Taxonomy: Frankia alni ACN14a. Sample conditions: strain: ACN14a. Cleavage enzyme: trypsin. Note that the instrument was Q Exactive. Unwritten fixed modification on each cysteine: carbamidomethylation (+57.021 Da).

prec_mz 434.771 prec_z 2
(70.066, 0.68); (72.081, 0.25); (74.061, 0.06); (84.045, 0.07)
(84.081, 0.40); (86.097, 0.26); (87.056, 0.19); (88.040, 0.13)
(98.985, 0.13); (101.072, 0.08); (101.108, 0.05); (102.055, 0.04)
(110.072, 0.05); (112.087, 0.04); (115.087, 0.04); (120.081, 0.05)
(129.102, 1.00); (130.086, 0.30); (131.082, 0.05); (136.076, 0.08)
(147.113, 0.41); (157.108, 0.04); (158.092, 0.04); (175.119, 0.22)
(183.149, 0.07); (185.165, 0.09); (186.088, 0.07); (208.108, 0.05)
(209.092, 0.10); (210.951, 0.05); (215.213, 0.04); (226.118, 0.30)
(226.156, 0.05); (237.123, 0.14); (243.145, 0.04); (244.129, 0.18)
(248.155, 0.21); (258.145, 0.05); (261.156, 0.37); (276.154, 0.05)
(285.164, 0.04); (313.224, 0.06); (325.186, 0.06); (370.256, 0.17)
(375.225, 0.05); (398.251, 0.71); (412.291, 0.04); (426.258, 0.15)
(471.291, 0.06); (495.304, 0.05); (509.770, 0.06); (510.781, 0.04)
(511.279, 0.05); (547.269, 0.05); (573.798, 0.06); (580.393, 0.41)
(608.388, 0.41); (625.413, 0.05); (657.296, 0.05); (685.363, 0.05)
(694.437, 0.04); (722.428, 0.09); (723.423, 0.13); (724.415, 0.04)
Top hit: RGALPLNK (0.99)
Mods: none
Calculated monoisotopic mass: 867.5290 Da
Explained intensity: 67%
Cleavages seen: 5 of 7
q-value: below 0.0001
Protein: MarR-family transcriptional regulator (FRAAL5864, Q0RDH3)
Residues: 73-80
Organism: Frankia alni
Annotation:
(70.066, 0.68) Imm-P; (72.081, 0.25) ?; (74.061, 0.06) ?; (84.045, 0.07) ?
(84.081, 0.40) Imm-K-NH3; (86.097, 0.26) Imm-L/I; (87.056, 0.19) Imm-N; (88.040, 0.13) ?
(98.985, 0.13) ?; (101.072, 0.08) ?; (101.108, 0.05) Imm-K; (102.055, 0.04) ?
(110.072, 0.05) ?; (112.087, 0.04) Imm-R-NH3; (115.087, 0.04) ?; (120.081, 0.05) ?
(129.102, 1.00) y1-H2O; (130.086, 0.30) y1-NH3; (131.082, 0.05) ?; (136.076, 0.08) ?
(147.113, 0.41) y1; (157.108, 0.04) ?; (158.092, 0.04) ?; (175.119, 0.22) ?
(183.149, 0.07) ?; (185.165, 0.09) ?; (186.088, 0.07) ?; (208.108, 0.05) ?
(209.092, 0.10) ?; (210.951, 0.05) ?; (215.213, 0.04) ?; (226.118, 0.30) ?
(226.156, 0.05) ?; (237.123, 0.14) ?; (243.145, 0.04) y2-H2O; (244.129, 0.18) y2-NH3
(248.155, 0.21) b5 2+; (258.145, 0.05) ?; (261.156, 0.37) y2; (276.154, 0.05) ?
(285.164, 0.04) b3; (313.224, 0.06) ?; (325.186, 0.06) int PLN; (370.256, 0.17) a4
(375.225, 0.05) ?; (398.251, 0.71) b4; (412.291, 0.04) ?; (426.258, 0.15) prec-NH3 2+
(471.291, 0.06) y4; (495.304, 0.05) b5; (509.770, 0.06) ?; (510.781, 0.04) ?
(511.279, 0.05) ?; (547.269, 0.05) ?; (573.798, 0.06) ?; (580.393, 0.41) a6
(608.388, 0.41) b6; (625.413, 0.05) ?; (657.296, 0.05) ?; (685.363, 0.05) ?
(694.437, 0.04) a7; (722.428, 0.09) b7; (723.423, 0.13) ?; (724.415, 0.04) ?
Likely also present: KALVDNDGDVEK/3 at m/z 434.89, with y2 at 276.15; b3 at 313.22; y3 at 375.23; b4 at 412.29; y5 at 547.27